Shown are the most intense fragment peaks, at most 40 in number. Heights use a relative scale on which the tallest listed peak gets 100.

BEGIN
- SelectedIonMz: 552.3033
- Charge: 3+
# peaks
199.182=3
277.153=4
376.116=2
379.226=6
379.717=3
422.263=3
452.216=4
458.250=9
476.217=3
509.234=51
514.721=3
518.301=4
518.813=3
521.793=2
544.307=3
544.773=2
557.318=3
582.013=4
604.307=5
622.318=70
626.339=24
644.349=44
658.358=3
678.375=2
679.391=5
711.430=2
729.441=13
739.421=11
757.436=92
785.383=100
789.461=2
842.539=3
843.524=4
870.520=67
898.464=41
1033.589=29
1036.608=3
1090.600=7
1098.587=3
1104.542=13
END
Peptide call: RPFGVSLLYIGW(+3.99)DK
Certainty: highly likely
Modified residues: oxidation to kynurenine on W12
Chemical formula: C79H119N19O20
Monoisotopic mass: 1653.8879 Da
Error: +0.1 ppm
Source protein: Proteasome subunit alpha type-4 (Psma4, Q9R1P0)
Position in protein: 128-141
Taxon: Mus musculus
Residues whose order the peaks leave open: R1-G4, W12-K14
Annotation:
  452.216 y3
  509.234 y4
  622.318 y5
  785.383 y6
  898.464 y7
  1098.587 y9
  458.250 b4
  557.318 b5
  644.349 b6
  757.436 b7
  379.226 b7^2+
  870.520 b8
  1033.589 b9
  604.307 y5-H2O
  626.339 b6-H2O
  739.421 b7-H2O
  729.441 a7
  277.153 int LY
  476.217 int IGW(+3.99)D

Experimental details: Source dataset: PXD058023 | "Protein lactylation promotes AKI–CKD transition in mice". Organism(s): Mus musculus. Sample conditions: material: kidney. The protein sample was treated with trypsin for digestion. The peptides were measured on timsTOF Pro. Multiply charged fragments may be listed at their singly charged m/z, since the data were charge-deconvoluted.